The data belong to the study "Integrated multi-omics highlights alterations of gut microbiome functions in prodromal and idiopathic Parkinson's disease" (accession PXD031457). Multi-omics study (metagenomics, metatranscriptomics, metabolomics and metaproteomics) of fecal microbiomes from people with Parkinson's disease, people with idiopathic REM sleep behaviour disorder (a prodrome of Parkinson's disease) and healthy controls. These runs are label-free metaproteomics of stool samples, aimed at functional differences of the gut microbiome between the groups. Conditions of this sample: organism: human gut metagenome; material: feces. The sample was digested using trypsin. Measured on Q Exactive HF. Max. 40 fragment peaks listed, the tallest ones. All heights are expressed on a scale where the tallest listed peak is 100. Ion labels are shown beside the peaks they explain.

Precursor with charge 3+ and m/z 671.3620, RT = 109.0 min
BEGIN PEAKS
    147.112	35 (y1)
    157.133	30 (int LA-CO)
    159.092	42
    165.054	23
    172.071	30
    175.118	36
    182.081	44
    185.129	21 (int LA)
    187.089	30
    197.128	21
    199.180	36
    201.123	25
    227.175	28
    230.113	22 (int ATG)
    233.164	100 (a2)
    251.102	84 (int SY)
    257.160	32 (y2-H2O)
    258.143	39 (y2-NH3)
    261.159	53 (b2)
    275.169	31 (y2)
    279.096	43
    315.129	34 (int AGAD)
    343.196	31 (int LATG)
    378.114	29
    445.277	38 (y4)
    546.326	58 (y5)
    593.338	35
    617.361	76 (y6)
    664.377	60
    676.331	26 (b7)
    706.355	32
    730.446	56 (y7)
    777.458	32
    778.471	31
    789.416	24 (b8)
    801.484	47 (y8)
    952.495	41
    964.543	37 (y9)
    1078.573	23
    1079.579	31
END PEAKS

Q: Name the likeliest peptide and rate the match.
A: LFAGADTLATSYALATGIQK 0.99

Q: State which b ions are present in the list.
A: b2, b7 and b8.

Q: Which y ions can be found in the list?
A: y1, y2, y4, y5, y6, y7, y8 and y9.